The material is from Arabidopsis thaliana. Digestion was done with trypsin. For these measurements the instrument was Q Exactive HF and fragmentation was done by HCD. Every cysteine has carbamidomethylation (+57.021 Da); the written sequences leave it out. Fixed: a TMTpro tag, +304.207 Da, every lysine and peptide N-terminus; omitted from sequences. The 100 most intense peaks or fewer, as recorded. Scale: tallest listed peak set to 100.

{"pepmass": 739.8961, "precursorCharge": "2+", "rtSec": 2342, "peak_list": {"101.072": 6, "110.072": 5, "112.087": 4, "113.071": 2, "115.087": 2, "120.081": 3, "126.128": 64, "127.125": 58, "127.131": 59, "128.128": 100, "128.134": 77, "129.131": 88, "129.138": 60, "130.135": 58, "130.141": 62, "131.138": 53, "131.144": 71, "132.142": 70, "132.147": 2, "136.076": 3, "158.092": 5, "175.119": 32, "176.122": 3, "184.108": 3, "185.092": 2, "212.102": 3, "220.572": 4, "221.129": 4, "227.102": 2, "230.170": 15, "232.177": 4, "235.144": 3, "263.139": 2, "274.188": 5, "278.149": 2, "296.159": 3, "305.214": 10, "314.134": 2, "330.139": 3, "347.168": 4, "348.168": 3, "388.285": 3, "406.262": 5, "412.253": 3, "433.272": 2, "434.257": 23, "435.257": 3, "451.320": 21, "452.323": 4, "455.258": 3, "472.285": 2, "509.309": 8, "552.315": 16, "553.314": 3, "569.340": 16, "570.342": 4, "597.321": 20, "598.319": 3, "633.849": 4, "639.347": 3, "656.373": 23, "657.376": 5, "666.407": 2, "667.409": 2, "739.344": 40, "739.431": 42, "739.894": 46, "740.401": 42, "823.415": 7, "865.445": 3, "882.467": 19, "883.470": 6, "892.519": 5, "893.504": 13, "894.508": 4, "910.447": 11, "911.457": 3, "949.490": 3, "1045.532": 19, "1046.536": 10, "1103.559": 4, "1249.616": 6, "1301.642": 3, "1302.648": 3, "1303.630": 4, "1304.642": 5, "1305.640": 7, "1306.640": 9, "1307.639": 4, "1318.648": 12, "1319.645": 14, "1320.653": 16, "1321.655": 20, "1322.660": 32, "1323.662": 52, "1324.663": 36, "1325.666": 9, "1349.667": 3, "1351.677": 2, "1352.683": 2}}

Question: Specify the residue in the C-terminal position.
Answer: R = arginine.

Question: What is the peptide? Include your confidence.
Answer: EYPESPPTVR, 0.99

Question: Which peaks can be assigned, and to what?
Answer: imm. R-NH3 = 112.087 | reporter = 126.128 | reporter = 127.125 | reporter = 127.131 | reporter = 128.128 | reporter = 128.134 | reporter = 129.131 | reporter = 129.138 | reporter = 130.135 | reporter = 130.141 | reporter = 131.138 | reporter = 131.144 | reporter = 132.142 | reporter = 132.147 | imm. Y = 136.076 | y1-NH3 = 158.092 | y1 = 175.119 | y1 isotope = 176.122 | y2 = 274.188 | internal PPT-H2O = 278.149 | internal PPT = 296.159 | cleaved tag = 305.214 | internal PES = 314.134 | a1 = 406.262 | b1 = 434.257 | b1 isotope = 435.257 | y4-NH3 = 455.258 | y4 = 472.285 | y5-NH3 = 552.315 | y5-NH3 isotope = 553.314 | y5 = 569.340 | y5 isotope = 570.342 | b2 = 597.321 | b2 isotope = 598.319 | y6-NH3 = 639.347 | y6 = 656.373 | y6 isotope = 657.376 | p 2+ = 739.894 | p 2+ isotope = 740.401 | b4 = 823.415 | y8-NH3 = 865.445 | y8 = 882.467 | y8 isotope = 883.470 | b5 = 910.447 | b5 isotope = 911.457 | y9 = 1045.532 | y9 isotope = 1046.536

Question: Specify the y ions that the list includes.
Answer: y1, y2, y4, y5, y6, y8 and y9.